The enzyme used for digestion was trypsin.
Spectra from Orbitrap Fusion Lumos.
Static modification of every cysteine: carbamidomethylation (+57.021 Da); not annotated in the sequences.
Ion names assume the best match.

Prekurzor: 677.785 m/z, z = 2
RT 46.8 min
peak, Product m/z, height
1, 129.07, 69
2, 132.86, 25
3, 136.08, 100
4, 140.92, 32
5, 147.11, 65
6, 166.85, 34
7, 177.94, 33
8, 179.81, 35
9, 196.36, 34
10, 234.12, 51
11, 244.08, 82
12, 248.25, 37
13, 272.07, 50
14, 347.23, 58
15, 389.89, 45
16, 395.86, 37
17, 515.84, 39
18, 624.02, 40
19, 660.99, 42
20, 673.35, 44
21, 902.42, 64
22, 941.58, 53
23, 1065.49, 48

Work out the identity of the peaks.
147.11: y1
347.23: y3
673.35: y5
902.42: y7
1065.49: y8
272.07: b2-18
136.08: Imm-Y

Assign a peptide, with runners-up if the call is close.
ECYDNYYSLK (99%)

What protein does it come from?
Uncharacterized protein (PBANKA_1120100, A0A509AKU7), residues 629 to 638.

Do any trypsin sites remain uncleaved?
Zero.

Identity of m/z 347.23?
m/z 347.23 is identified as y3, representing the last 3 residues (SLK), charge 1+.